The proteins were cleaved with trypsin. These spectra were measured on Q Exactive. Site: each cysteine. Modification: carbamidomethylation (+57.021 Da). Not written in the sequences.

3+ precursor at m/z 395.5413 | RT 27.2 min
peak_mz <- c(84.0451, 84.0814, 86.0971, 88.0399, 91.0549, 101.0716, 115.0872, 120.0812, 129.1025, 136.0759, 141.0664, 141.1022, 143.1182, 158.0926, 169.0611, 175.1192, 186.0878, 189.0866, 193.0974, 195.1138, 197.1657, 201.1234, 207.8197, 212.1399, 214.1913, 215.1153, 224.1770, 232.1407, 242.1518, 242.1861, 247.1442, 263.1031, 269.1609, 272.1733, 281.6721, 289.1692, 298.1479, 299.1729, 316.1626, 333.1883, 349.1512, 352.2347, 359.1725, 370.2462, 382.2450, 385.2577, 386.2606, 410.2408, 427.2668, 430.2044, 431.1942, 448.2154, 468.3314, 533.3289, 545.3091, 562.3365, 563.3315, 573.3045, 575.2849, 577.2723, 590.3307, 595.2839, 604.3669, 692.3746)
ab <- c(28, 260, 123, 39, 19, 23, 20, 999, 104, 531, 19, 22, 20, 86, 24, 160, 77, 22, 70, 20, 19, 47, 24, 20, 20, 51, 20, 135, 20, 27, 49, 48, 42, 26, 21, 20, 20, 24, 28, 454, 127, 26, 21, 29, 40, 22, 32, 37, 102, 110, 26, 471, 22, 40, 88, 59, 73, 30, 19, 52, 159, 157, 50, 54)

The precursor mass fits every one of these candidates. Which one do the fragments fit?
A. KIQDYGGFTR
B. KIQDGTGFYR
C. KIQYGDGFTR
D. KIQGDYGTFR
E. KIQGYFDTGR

E, i.e. KIQGYFDTGR. Matched b and y ions: 3 for A, 3 for B, 6 for C, 4 for D and 10 for E.

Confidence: very strong
Annotation: 120.0812: imm F, 136.0759: imm Y, 448.2154: y4+, 333.1883: y3+, 84.0814: imm K-NH3, 175.1192: y1+, 590.3307: b5+, 595.2839: y5+, 232.1407: y2+, 349.1512: internal QGY, 86.0971: imm L/I, 430.2044: y4-H2O+, 427.2668: b4+, 158.0926: y1-NH3+, 186.0878: internal QG, 562.3365: a5+, 577.2723: y5-H2O+, 215.1153: y2-NH3+, 263.1031: internal FD, 88.0399: imm D, 410.2408: b4-NH3+, 573.3045: b5-NH3+, 370.2462: b3+, 316.1626: y3-NH3+, 84.0451: imm Q-NH3, 242.1861: b2+, 352.2347: b3-H2O+, 299.1729: internal IQG, 101.0716: imm Q, 224.1770: b2-H2O+, 298.1479: y5++, 242.1518: internal IQ, 214.1913: a2+